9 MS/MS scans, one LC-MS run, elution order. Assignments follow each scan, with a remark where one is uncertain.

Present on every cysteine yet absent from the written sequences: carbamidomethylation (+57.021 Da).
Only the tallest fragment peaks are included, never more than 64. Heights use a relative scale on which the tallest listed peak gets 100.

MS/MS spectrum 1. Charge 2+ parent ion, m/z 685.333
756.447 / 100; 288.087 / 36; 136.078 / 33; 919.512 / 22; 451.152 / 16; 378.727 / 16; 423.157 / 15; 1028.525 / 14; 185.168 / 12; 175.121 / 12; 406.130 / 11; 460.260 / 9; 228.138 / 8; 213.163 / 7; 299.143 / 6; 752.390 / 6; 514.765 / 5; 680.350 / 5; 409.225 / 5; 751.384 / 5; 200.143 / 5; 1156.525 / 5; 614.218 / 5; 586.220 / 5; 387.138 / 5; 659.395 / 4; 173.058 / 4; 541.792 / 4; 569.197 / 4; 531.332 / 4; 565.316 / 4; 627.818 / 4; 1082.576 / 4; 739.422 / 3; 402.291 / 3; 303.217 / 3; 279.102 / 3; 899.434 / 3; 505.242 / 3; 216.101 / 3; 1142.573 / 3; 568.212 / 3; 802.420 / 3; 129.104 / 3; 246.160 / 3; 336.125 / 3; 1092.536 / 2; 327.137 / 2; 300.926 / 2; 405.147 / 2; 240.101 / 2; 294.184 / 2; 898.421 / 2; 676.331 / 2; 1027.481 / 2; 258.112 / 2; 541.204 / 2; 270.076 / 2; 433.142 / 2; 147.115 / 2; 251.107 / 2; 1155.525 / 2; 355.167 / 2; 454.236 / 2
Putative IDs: {"DGDYYPQEVKR": "high, 99%"}
Fragment annotation: 136.078: imm(Y); 173.058: b2; 175.121: y1; 240.101: int QE-H2O; 251.107: int DY-CO; 258.112: int QE; 270.076: b3-H2O; 279.102: int DY; 288.087: b3; 299.143: int YY-CO; 303.217: y2; 327.137: int YY; 336.125: int GDY; 355.167: int PQE; 378.727: y6++; 402.291: y3; 423.157: a4; 433.142: b4-H2O; 451.152: b4; 454.236: int PQEV; 460.260: y7++; 531.332: y4; 541.792: y8++; 586.220: a5; 614.218: b5; 627.818: y10++; 659.395: y5; 676.331: precursor-H2O++; 739.422: y6-NH3; 756.447: y6; 919.512: y7; 1082.576: y8

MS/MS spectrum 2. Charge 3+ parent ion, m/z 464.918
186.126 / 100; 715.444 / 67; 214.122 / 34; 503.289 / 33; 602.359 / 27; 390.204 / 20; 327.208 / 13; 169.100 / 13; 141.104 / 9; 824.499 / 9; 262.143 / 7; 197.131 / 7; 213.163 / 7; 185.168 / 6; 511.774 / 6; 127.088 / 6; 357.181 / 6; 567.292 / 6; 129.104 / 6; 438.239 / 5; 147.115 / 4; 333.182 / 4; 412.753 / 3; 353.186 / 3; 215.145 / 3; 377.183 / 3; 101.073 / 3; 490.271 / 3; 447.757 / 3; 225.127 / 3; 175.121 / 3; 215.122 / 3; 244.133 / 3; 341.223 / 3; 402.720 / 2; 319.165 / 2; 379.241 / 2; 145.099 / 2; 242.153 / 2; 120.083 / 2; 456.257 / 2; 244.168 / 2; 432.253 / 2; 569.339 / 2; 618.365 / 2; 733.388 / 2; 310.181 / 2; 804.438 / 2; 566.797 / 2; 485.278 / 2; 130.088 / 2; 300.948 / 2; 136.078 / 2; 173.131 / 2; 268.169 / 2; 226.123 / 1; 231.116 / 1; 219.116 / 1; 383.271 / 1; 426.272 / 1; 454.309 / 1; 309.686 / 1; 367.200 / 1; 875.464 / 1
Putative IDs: {"ELQFAADKLSDR": "fairly high, 90%"}
Fragment annotation: 101.073: imm(Q); 120.083: imm(F); 175.121: y1; 215.145: a2; 225.127: b2-H2O; 309.686: y5++; 353.186: b3-H2O; 367.200: y6++; 377.183: y3; 402.720: y7++; 438.239: y8++; 490.271: y4; 511.774: y9++; 566.797: y10-H2O++; 567.292: y10-NH3++; 618.365: y5; 733.388: y6; 804.438: y7; 875.464: y8
Probably mixed in: NVLVIGADK (2+), giving 147.115: y1; 214.122: b2; 262.143: y2; 327.208: b3; 333.182: y3; 390.204: y4; 503.289: y5; 602.359: y6; 715.444: y7

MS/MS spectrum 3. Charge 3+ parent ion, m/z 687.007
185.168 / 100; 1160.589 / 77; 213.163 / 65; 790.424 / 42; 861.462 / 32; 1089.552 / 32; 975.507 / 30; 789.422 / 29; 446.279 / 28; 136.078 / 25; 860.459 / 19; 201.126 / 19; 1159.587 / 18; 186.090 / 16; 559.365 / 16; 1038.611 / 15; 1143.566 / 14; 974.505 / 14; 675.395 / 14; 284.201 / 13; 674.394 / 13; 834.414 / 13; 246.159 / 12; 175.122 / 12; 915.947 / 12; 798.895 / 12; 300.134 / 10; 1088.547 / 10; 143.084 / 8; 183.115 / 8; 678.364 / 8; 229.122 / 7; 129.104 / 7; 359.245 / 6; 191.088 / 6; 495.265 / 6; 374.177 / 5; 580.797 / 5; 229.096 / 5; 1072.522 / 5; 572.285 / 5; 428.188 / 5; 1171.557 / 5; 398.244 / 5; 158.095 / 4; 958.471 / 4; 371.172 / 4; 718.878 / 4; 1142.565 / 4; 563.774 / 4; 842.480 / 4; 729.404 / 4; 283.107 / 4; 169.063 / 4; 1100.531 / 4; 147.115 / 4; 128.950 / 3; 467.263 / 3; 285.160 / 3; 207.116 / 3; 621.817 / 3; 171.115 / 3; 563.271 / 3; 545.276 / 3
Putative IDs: {"EVYACCTHPVLSGPAIER": "fairly high, 90%"}
Fragment annotation: 136.078: imm(Y); 158.095: y1-NH3; 175.122: y1; 201.126: a2; 229.122: b2; 374.177: b3-H2O; 718.878: y13++; 729.404: y7; 798.895: y14++; 834.414: y15++; 842.480: y8; 915.947: y16++; 1038.611: y10
Probably mixed in: LVANNADDISLAR (2+), giving 213.163: b2; 246.159: y2; 284.201: b3; 359.245: y3; 398.244: b4; 446.279: y4; 559.365: y5; 674.394: y6; 789.422: y7; 860.459: y8; 974.505: y9; 1088.547: y10; 1159.587: y11

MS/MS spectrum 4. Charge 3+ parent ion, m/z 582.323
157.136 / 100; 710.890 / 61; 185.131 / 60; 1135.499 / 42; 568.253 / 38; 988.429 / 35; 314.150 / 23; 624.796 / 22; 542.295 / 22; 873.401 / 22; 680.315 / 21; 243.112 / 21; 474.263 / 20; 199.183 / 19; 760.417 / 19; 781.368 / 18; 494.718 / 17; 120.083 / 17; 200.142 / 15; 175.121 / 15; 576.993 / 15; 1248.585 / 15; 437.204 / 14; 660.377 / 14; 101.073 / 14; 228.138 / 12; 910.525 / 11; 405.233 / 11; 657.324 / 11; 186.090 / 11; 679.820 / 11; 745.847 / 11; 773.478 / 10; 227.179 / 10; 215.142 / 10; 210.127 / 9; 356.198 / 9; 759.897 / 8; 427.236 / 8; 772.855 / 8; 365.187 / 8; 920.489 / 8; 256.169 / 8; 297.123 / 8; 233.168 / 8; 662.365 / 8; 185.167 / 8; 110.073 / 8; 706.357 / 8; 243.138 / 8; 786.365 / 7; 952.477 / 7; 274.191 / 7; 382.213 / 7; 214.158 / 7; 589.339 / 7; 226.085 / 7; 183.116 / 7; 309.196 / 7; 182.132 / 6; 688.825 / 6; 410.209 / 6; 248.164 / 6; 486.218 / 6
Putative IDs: {"ILVAGHM[+15.9949]DEVGFIVTK": "low, 60%", "another sequence or form": "low, 40%"}
Fragment annotation: 110.073: imm(H); 120.083: imm(F); 199.183: a2; 227.179: b2; 248.164: y2; 759.897: y14++

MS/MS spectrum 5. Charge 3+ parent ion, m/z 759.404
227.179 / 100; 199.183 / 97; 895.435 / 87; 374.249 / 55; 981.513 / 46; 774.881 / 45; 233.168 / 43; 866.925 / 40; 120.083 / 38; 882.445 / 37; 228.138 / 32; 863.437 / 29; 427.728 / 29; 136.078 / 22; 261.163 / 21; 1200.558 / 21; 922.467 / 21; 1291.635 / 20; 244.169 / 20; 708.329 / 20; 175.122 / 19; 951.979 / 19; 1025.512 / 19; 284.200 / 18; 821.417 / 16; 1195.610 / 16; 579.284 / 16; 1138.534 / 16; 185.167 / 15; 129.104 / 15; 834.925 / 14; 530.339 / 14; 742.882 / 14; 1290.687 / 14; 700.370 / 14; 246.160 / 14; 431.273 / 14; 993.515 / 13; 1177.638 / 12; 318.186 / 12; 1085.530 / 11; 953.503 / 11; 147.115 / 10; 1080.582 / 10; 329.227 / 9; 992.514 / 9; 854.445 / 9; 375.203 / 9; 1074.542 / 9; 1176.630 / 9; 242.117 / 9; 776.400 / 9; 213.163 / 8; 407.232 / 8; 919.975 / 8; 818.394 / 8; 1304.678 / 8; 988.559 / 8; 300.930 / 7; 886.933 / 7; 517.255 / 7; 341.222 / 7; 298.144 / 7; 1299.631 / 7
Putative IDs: {"LIFIGPSPEAISQM[+15.9949]GTKDEAR": "high, 99%"}
Fragment annotation: 120.083: imm(F); 175.122: y1; 199.183: a2; 227.179: b2; 233.168: int IF-CO; 242.117: int GPS; 246.160: y2; 261.163: int IF; 298.144: int PEA; 318.186: int FIG; 374.249: b3; 375.203: y3; 431.273: int IFIG; 742.882: y14-CH4SO++; 774.881: y14++; 776.400: y7; 818.394: y15++; 834.925: y16-CH4SO++; 863.437: y17-CH4SO++; 866.925: y16++; 895.435: y17++; 919.975: y18-CH4SO++; 951.979: y18++; 993.515: y19-CH4SO++; 1025.512: y19++; 1138.534: y10

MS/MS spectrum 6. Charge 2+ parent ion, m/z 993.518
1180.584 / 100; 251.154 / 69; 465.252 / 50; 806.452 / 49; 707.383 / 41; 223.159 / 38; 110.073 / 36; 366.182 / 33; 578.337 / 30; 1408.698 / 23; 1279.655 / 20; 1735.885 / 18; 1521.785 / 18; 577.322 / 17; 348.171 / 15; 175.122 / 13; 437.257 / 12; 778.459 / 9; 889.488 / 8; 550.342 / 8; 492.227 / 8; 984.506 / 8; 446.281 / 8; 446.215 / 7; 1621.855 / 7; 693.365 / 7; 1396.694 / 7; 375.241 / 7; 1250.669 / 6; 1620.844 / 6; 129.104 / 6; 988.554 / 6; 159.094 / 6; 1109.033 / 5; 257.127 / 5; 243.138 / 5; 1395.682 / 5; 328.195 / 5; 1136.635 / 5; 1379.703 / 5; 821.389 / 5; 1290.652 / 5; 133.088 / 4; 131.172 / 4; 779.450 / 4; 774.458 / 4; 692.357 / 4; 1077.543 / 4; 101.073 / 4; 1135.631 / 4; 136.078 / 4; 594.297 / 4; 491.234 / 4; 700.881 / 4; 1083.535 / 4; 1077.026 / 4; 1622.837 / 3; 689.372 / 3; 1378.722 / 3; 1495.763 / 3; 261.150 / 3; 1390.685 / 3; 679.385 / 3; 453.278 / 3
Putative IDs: {"HLDVIEVPYVEDATMVR": "high, 98%"}
Fragment annotation: 110.073: imm(H); 136.078: imm(Y); 175.122: y1; 223.159: a2; 243.138: int IE; 251.154: b2; 348.171: b3-H2O; 366.182: b3; 437.257: a4; 465.252: b4; 550.342: a5; 577.322: y5; 578.337: b5; 679.385: a6; 689.372: b6-H2O; 707.383: b6; 778.459: a7; 806.452: b7; 821.389: y7; 984.506: precursor-H2O++; 1083.535: y9; 1180.584: y10; 1279.655: y11; 1390.685: y12-H2O; 1408.698: y12; 1521.785: y13; 1620.844: y14; 1621.855: y14 isotope; 1735.885: y15
Probably mixed in: GDWTM[+15.9949]ENFVDSQIASIR (2+), giving 375.241: y3; 446.281: y4; 774.458: y7; 889.488: y8; 988.554: y9; 1135.631: y10; 1378.722: y12

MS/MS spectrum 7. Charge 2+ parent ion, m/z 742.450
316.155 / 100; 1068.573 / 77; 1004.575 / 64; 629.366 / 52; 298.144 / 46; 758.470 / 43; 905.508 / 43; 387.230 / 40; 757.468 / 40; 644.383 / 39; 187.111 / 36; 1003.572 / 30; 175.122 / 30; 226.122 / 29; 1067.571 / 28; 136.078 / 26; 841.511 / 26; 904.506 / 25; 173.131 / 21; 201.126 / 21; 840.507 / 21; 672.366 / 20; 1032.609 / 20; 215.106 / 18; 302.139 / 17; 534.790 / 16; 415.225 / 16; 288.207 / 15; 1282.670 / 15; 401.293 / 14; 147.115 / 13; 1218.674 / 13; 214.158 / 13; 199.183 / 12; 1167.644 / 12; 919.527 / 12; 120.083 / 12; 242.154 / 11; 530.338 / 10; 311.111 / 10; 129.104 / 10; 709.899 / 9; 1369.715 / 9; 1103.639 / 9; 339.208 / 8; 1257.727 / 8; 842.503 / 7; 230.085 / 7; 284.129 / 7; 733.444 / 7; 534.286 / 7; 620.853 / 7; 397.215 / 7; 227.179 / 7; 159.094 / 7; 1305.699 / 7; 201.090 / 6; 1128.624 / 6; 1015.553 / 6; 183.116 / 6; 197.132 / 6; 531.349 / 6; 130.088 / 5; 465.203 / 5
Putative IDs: {"LLPQLDATTIASIK": "fairly high, 90%"}
Fragment annotation: 129.104: y1-H2O; 130.088: y1-NH3; 147.115: y1; 199.183: a2; 227.179: b2; 620.853: y12-NH3++; 629.366: y12++; 919.527: y9; 1032.609: y10; 1257.727: y12

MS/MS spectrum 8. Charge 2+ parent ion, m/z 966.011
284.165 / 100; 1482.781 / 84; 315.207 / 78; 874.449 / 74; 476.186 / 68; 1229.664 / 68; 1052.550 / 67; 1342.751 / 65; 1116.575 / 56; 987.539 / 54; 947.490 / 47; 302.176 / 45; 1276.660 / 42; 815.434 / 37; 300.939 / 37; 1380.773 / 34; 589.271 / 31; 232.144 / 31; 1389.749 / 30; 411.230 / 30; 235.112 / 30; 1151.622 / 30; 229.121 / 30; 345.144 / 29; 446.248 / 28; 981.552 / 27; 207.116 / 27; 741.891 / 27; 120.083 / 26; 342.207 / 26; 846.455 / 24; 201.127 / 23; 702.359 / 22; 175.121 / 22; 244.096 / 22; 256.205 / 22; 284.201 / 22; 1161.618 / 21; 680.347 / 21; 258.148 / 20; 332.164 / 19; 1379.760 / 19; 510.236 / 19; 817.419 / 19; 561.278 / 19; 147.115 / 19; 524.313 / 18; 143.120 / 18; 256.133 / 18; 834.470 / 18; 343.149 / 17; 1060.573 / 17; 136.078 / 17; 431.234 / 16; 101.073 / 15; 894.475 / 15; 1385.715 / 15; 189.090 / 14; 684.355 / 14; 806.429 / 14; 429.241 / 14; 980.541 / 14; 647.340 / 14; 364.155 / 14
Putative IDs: {"MTQDILLEIGLEEMPAK": "high, 99%"}
Fragment annotation: 101.073: imm(Q); 147.115: y1; 201.127: y2-NH3; 284.201: int IGL; 315.207: y3; 342.207: int DIL; 343.149: b3-H2O; 345.144: int TQD; 446.248: y4; 476.186: b4; 561.278: a5; 589.271: b5; 684.355: b6-H2O; 702.359: b6; 815.434: b7; 817.419: y7; 874.449: y8; 987.539: y9; 1116.575: y10; 1229.664: y11; 1342.751: y12
Probably mixed in: STIFPSFVGTTIAVYDGR (2+), giving 175.121: y1; 189.090: b2; 232.144: y2; 302.176: b3; 510.236: y4; 680.347: y6; 894.475: y8; 1052.550: y10; 1151.622: y11; 1482.781: y14

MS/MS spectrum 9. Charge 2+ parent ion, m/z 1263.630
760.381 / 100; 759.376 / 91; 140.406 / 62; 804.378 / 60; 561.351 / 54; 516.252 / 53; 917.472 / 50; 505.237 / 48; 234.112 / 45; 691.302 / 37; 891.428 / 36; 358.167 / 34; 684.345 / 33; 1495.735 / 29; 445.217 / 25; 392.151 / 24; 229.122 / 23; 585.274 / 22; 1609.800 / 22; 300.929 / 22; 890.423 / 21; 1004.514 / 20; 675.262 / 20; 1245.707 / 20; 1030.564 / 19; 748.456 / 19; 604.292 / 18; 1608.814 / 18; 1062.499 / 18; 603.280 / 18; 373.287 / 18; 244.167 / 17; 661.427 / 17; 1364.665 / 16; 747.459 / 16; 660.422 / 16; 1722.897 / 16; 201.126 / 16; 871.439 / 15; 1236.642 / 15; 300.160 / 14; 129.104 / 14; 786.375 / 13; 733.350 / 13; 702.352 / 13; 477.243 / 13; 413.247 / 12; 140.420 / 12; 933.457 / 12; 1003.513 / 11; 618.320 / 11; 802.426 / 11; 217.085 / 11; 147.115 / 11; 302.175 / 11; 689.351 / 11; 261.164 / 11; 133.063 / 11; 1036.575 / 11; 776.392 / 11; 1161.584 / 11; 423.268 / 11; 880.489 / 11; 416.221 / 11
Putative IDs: {"IDEFIDALIMEDQTSKLESLTN picked at isotope +1": "fairly high, 90%"}
Fragment annotation: 133.063: y1; 201.126: a2; 217.085: y2-NH3; 229.122: b2; 234.112: y2; 300.160: int IDA; 302.175: int SLT; 358.167: b3; 392.151: int DEF; 413.247: int IDAL; 416.221: y4-H2O; 477.243: a4; 505.237: b4; 618.320: b5; 733.350: b6; 776.392: a7; 786.375: b7-H2O; 804.378: b7; 917.472: b8; 1030.564: b9; 1364.665: y12; 1495.735: y13; 1608.814: y14

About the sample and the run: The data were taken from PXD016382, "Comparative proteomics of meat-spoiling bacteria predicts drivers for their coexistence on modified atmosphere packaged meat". Experimental condition: material: bacterial cells; medium: meat simulation medium; time: exponential growth phase. enzyme=trypsin. Peptides were fragmented with HCD and the spectra were recorded on Q Exactive HF-X.